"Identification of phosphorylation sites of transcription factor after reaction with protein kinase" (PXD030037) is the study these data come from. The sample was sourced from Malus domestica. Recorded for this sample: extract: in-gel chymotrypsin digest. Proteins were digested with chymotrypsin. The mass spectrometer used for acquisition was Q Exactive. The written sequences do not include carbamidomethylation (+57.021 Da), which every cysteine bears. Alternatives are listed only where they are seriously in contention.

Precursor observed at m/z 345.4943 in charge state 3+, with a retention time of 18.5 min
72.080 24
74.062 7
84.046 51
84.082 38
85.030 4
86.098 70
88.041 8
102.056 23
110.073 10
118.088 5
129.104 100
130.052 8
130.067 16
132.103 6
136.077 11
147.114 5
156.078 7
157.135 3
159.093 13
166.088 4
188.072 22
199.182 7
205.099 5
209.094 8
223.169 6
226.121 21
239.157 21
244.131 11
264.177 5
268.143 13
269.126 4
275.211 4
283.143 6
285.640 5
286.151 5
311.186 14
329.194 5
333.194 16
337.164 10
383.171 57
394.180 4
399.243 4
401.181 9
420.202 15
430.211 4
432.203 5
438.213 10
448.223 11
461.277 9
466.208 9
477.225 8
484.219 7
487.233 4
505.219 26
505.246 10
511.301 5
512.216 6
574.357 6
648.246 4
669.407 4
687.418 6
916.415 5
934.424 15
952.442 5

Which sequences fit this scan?
ERDEGDKW
Probability: 0.99

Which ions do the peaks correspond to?
205.099 (y1); 333.194 (y2); 448.223 (y3); 505.246 (y4); 286.151 (b2); 401.181 (b3); 430.211 (y3-H2O); 487.233 (y4-H2O); 268.143 (b2-H2O); 269.126 (b2-NH3); 383.171 (b3-H2O); 512.216 (b4-H2O); 102.056 (a1); 84.046 (Imm-E-H2O); 84.082 (Imm-K-NH3); 88.041 (Imm-D); 159.093 (Imm-W)

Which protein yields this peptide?
Glutathione S-transferase class-mu 26 kDa isozyme (P08515, Schistosoma japonicum), residues 34 to 41.